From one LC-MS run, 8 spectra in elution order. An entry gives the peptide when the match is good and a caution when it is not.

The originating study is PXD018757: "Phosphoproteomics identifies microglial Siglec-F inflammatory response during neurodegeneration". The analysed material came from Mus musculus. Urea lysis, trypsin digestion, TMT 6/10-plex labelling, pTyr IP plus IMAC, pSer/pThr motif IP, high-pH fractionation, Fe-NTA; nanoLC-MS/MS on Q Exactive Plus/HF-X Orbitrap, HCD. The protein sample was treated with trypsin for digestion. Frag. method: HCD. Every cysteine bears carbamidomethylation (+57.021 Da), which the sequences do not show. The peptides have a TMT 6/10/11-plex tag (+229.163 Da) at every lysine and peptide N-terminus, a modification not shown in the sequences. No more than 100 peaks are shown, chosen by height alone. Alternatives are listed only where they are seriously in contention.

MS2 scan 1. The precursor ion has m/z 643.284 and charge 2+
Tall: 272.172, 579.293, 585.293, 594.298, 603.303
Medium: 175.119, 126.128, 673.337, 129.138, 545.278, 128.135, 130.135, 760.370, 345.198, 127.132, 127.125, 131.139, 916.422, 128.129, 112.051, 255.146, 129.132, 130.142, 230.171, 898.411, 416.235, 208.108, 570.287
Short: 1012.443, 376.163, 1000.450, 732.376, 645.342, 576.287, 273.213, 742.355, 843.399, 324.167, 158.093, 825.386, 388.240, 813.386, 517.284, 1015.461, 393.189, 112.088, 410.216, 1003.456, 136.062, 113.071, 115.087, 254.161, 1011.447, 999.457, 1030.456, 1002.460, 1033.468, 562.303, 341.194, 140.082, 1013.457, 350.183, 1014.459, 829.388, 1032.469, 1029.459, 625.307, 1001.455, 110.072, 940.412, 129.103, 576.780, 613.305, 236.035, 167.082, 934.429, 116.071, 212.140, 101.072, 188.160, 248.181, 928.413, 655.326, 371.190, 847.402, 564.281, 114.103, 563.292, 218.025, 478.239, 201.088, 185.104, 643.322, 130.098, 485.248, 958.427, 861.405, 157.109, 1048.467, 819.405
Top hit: DAEQSSS(+79.97)PR (prob. 99%)
Monoisotopic mass: 1284.5550 Da
Share of listed intensity explained: 58%
Backbone bonds with an ion: 8 of 8
Species: Mus musculus
Measured neutral mass: 1284.553 Da
Residues whose order the peaks leave open: none
Annotated peaks:
y1: 175.119
y2: 272.172
b1: 345.198
b2: 416.235
b3: 545.278
b4: 673.337
b5: 760.370
b6: 847.402
y1-18: 157.109
y1-17: 158.093
y2-18: 254.161
y2-17: 255.146
y3-98: 341.194
y8-98: 843.399
b4-18: 655.326
b5-18: 742.355
b6-18: 829.388
b7-98: 916.422
a2: 388.240
a3: 517.284
a4: 645.342
a5: 732.376
a6: 819.405
precursor-98^2+: 594.298
AE internal: 201.088
imm(Q): 101.072
imm(R-17): 112.088
cleaved tag: 230.171
reporter ion: 126.128
reporter ion: 127.125
reporter ion: 127.132
reporter ion: 128.129
reporter ion: 128.135
reporter ion: 129.132
reporter ion: 129.138
reporter ion: 130.135
reporter ion: 130.142
reporter ion: 131.139

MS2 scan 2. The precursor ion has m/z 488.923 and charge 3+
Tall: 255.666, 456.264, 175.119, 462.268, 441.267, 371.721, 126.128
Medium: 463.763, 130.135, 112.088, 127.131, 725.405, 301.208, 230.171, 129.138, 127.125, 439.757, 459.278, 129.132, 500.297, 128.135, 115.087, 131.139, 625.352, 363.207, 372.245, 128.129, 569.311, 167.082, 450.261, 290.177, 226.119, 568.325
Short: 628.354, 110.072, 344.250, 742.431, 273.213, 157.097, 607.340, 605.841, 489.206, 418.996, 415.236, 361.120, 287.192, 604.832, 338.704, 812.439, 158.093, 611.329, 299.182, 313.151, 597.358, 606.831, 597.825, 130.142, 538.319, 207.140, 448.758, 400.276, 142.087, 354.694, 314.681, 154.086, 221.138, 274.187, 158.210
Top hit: AAS(+79.97)PSPQSVRR (prob. 98%)
Monoisotopic mass: 1463.7449 Da
Share of listed intensity explained: 66%
Backbone bonds with an ion: 6 of 10
Species: Mus musculus
Measured neutral mass: 1463.747 Da
Residues whose order the peaks leave open: P6-R10
Annotated peaks:
y1: 175.119
y6: 742.431
y6^2+: 371.721
y7^2+: 415.236
y8^2+: 463.763
b1: 301.208
b2: 372.245
y1-17: 158.093
y4-17: 500.297
y5-17: 628.354
y5-17^2+: 314.681
y6-17: 725.405
y6-17^2+: 363.207
y7-17: 812.439
b3-98: 441.267
b4-98: 538.319
b5-98: 625.352
a1: 273.213
a2: 344.250
precursor-98^3+: 456.264
PQ internal: 226.119
SPQ internal: 313.151
PQSVR internal: 568.325
imm(R-17): 112.088
cleaved tag: 230.171
reporter ion: 126.128
reporter ion: 127.125
reporter ion: 127.131
reporter ion: 128.129
reporter ion: 128.135
reporter ion: 129.132
reporter ion: 129.138
reporter ion: 130.135
reporter ion: 130.142
reporter ion: 131.139

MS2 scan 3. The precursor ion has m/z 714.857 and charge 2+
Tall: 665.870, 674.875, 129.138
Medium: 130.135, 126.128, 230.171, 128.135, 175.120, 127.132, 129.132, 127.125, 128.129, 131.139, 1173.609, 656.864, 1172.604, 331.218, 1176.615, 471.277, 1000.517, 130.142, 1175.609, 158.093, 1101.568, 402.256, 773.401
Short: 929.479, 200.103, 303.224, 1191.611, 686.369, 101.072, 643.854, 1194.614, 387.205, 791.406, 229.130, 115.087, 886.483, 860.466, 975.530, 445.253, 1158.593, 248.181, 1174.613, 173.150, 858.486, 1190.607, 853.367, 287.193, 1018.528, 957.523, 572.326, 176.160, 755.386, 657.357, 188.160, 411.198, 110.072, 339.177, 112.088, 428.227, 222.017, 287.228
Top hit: TAS(+79.97)TNSIAQAR (prob. 98%)
Monoisotopic mass: 1427.6973 Da
Share of listed intensity explained: 70%
Backbone bonds with an ion: 5 of 10
Species: Mus musculus
Measured neutral mass: 1427.699 Da
Residues whose order the peaks leave open: T4-I7, A8-A10
Annotated peaks:
y1: 175.120
y4: 445.253
y8: 860.466
b1: 331.218
b2: 402.256
y1-17: 158.093
y2-17: 229.130
y4-17: 428.227
y9-98: 929.479
y10-98: 1000.517
b3-98: 471.277
b4-98: 572.326
b5-98: 686.369
b6-98: 773.401
b6-18: 853.367
b7-98: 886.483
b8-98: 957.523
a1: 303.224
precursor-98^2+: 665.870
AQ internal: 200.103
imm(Q): 101.072
imm(R-17): 112.088
cleaved tag: 230.171
reporter ion: 126.128
reporter ion: 127.125
reporter ion: 127.132
reporter ion: 128.129
reporter ion: 128.135
reporter ion: 129.132
reporter ion: 129.138
reporter ion: 130.135
reporter ion: 130.142
reporter ion: 131.139

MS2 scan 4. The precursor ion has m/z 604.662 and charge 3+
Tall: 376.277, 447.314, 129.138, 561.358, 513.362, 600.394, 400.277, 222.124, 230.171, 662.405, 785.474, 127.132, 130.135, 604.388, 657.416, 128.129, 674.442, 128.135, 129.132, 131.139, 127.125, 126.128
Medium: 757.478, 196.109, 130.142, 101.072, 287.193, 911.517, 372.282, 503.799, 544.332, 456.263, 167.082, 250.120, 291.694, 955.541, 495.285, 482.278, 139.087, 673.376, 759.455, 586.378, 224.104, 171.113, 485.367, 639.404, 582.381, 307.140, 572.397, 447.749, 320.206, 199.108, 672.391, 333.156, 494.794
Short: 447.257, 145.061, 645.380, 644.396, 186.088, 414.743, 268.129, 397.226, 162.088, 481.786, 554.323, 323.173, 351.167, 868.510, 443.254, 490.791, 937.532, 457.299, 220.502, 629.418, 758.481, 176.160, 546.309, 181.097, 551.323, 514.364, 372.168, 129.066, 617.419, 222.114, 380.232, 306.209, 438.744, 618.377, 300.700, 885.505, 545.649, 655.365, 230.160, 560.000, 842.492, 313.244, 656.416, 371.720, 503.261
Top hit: GLLSGQTS(+79.97)PTNAK (prob. 90%); alternatively GLLSGQT(+79.97)SPTNAK (prob. 10%)
Localization is not certain.
Monoisotopic mass: 1810.9596 Da
Share of listed intensity explained: 72%
Backbone bonds with an ion: 11 of 12
Species: Mus musculus
Measured neutral mass: 1810.964 Da
Residues whose order the peaks leave open: T7-S8
Annotated peaks, assuming the first:
y1: 376.277
y2: 447.314
y3: 561.358
y4: 662.405
y5: 759.455
y5^2+: 380.232
b1: 287.193
b2: 400.277
b3: 513.362
b4: 600.394
b5: 657.416
b6: 785.474
y3-17: 544.332
y4-18: 644.396
y4-17: 645.380
y5-17^2+: 371.720
y6-98^2+: 414.743
b4-18: 582.381
b5-18: 639.404
b7-18: 868.510
b8-98: 955.541
a2: 372.282
a3: 485.367
a4: 572.397
a5: 629.418
a6: 757.478
SG internal: 145.061
PT-28 internal: 171.113
PT-18 internal: 181.097
GQ internal: 186.088
PT internal: 199.108
imm(Q): 101.072
cleaved tag: 230.171
reporter ion: 126.128
reporter ion: 127.125
reporter ion: 127.132
reporter ion: 128.129
reporter ion: 128.135
reporter ion: 129.132
reporter ion: 129.138
reporter ion: 130.135
reporter ion: 130.142
reporter ion: 131.139
b3 isotope: 514.364
a6 isotope: 758.481

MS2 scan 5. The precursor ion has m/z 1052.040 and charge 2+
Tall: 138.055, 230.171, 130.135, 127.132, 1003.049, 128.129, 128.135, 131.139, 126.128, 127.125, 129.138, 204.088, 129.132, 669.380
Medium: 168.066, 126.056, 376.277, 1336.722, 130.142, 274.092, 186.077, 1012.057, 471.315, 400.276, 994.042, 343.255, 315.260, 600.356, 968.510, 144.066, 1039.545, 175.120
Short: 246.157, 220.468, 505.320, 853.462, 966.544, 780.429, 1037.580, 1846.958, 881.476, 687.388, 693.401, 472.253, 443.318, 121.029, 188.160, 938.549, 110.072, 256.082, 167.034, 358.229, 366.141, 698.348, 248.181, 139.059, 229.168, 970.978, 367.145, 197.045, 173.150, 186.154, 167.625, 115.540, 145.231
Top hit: LGAES(+79.97)PSIASTSSTEK (prob. 90%); alternatively LGAESPS(+79.97)IASTSSTEK (prob. 5%)
Localization is not certain.
Monoisotopic mass: 2102.0550 Da
Share of listed intensity explained: 69%
Backbone bonds with an ion: 12 of 15
Species: Mus musculus
Measured neutral mass: 2102.065 Da
Residues whose order the peaks leave open: P6-I8, S13-T14
Annotated peaks, assuming the first:
y1: 376.277
y2: 505.320
y4: 693.401
y5: 780.429
y6: 881.476
y7: 968.510
y8: 1039.545
y11: 1336.722
b1: 343.255
b2: 400.276
b3: 471.315
b4: 600.356
b5-98: 669.380
b7-98: 853.462
b8-98: 966.544
b9-98: 1037.580
a1: 315.260
a3: 443.318
precursor-98^2+: 1003.049
cleaved tag: 230.171
reporter ion: 126.128
reporter ion: 127.125
reporter ion: 127.132
reporter ion: 128.129
reporter ion: 128.135
reporter ion: 129.132
reporter ion: 129.138
reporter ion: 130.135
reporter ion: 130.142
reporter ion: 131.139

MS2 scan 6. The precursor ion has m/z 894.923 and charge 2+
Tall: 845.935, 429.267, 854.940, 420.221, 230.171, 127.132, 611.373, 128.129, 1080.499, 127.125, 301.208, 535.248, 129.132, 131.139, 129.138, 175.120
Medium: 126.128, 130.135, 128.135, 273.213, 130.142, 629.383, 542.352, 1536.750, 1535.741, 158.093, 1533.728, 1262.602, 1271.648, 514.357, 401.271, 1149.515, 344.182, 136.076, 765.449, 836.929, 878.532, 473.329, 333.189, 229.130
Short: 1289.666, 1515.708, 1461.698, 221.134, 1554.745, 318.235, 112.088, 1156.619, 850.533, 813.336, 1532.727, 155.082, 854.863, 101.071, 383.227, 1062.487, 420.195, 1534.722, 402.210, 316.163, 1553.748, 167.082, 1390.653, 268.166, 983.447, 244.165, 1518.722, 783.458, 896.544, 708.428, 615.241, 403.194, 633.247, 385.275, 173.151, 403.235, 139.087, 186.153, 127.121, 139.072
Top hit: AQLS(+79.97)PGLYDDSSAR (prob. 99%)
Monoisotopic mass: 1787.8294 Da
Share of listed intensity explained: 81%
Backbone bonds with an ion: 10 of 13
Species: Mus musculus
Measured neutral mass: 1787.831 Da
Residues whose order the peaks leave open: G6-L7, Y8-D9, S12-A13
Annotated peaks:
y1: 175.120
y3: 333.189
y4: 420.221
y5: 535.248
y7: 813.336
y9: 983.447
y10: 1080.499
b1: 301.208
b2: 429.267
b3: 542.352
y1-17: 158.093
y2-17: 229.130
y3-17: 316.163
y4-18: 402.210
y4-17: 403.194
y6-17: 633.247
y10-18: 1062.487
y11-98: 1149.515
y11-18^2+: 615.241
y12-98: 1262.602
y13-98: 1390.653
b4-98: 611.373
b5-98: 708.428
b6-98: 765.449
b7-98: 878.532
b9-98: 1156.619
b10-98: 1271.648
a1: 273.213
a2: 401.271
a3: 514.357
precursor-98^2+: 845.935
PG internal: 155.082
PGL internal: 268.166
imm(Q): 101.071
imm(R-17): 112.088
imm(Y): 136.076
cleaved tag: 230.171
reporter ion: 126.128
reporter ion: 127.121
reporter ion: 127.125
reporter ion: 127.132
reporter ion: 128.129
reporter ion: 128.135
reporter ion: 129.132
reporter ion: 129.138
reporter ion: 130.135
reporter ion: 130.142
reporter ion: 131.139

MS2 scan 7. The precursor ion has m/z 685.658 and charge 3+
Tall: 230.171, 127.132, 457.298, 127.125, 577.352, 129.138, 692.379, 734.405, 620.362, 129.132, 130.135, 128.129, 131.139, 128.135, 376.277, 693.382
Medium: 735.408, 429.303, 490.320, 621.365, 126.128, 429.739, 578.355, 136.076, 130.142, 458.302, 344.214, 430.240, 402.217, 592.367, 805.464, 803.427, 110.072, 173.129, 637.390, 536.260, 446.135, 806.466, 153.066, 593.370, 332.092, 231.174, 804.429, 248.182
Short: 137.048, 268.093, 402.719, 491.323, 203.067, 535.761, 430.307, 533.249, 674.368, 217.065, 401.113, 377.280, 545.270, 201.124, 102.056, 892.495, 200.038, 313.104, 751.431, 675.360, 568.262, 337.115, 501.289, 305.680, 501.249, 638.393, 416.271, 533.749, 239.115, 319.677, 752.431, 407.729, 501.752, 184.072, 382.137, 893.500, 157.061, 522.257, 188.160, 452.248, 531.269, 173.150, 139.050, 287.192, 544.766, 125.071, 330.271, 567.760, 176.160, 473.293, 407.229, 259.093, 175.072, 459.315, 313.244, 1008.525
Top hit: GGLYNS(+79.97)M(+15.99)DSLDSNK (prob. 99%)
Monoisotopic mass: 2053.9433 Da
Share of listed intensity explained: 77%
Backbone bonds with an ion: 11 of 13
Species: Mus musculus
Measured neutral mass: 2053.952 Da
Residues whose order the peaks leave open: S6-D8
Annotated peaks:
y1: 376.277
y2: 490.320
y3: 577.352
y4: 692.379
y5: 805.464
y6: 892.495
b1: 287.192
b2: 344.214
b3: 457.298
b4: 620.362
b5: 734.405
y2-17: 473.293
y4-18: 674.368
b6-98: 803.427
a3: 429.303
a4: 592.367
SL-28 internal: 173.129
DS-28 internal: 175.072
SL internal: 201.124
DS internal: 203.067
imm(Y): 136.076
cleaved tag: 230.171
reporter ion: 126.128
reporter ion: 127.125
reporter ion: 127.132
reporter ion: 128.129
reporter ion: 128.135
reporter ion: 129.132
reporter ion: 129.138
reporter ion: 130.135
reporter ion: 130.142
reporter ion: 131.139
cleaved tag isotope: 231.174
y1 isotope: 377.280
a3 isotope: 430.307
b3 isotope: 458.302
y2 isotope: 491.323
y3 isotope: 578.355
a4 isotope: 593.370
b4 isotope: 621.365
y4 isotope: 693.382
b5 isotope: 735.408
b6-98 isotope: 804.429
y5 isotope: 806.466
y6 isotope: 893.500

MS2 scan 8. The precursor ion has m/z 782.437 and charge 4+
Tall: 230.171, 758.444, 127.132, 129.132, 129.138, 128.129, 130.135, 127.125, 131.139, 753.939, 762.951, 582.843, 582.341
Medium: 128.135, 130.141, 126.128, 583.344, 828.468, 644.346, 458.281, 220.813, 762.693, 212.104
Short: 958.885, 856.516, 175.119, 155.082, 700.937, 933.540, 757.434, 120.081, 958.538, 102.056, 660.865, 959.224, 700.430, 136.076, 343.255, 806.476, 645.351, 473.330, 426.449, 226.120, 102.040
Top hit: LDGELAITKPNVSS(+79.97)PSKLGYNR (prob. 70%); alternatively LDGELAITKPNVS(+79.97)SPSKLGYNR (prob. 15%); alternatively other (prob. 15%)
Localization is not certain.
Species: Mus musculus
Measured neutral mass: 3125.719 Da
Annotated peaks, assuming the first:
y1: 175.119
y8^2+: 582.341
b1: 343.255
b2: 458.281
b4: 644.346
b5: 757.434
b6: 828.468
b9^2+: 700.430
b14-98^2+: 933.540
imm(E): 102.056
imm(Y): 136.076
cleaved tag: 230.171
reporter ion: 126.128
reporter ion: 127.125
reporter ion: 127.132
reporter ion: 128.129
reporter ion: 128.135
reporter ion: 129.132
reporter ion: 129.138
reporter ion: 130.135
reporter ion: 130.141
reporter ion: 131.139
y8^2+ isotope: 582.843
y8^2+ 2nd isotope: 583.344
b4 isotope: 645.351
b9^2+ isotope: 700.937